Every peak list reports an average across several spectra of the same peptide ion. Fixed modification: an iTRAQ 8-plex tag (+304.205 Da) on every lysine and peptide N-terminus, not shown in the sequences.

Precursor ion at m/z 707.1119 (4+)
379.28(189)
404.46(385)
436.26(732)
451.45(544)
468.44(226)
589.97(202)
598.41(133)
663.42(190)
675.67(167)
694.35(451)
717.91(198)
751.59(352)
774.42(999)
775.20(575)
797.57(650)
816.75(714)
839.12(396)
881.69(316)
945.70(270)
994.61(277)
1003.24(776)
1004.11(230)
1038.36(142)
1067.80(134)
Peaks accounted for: {"y3 +FGR": 379.28, "y4 +G": 436.26, "y15++": 881.69, "y18++ +IAE": 1038.36, "b1 +V": 404.46, "b4 +SPY": 751.59, "b6++ +IA": 468.44, "b10++": 717.91, "b11++ +L": 774.42, "b12++ +E": 839.12, "b15++ +EQA": 1003.24}
Best hit: VSPYIAELEQLEEQAQQEGFGR, probability 90%
Molecular formula: C117[13C]7H193N32[15N]O42 | Calculated monoisotopic mass: 2824.4186 Da | Protein match: Ribonuclease TUDOR 2 (TSN2, Q9FLT0) | Residues: 129-150 | Order not fixed by the main ion series: S2-Y4, I5-A6, L8-Q10, E13-A15, Q16-E18, F20-R22

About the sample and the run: The biological material was derived from Arabidopsis thaliana. Tandem mass spectra were obtained by CID. The fragment scans are low resolution (about ±0.5 m/z).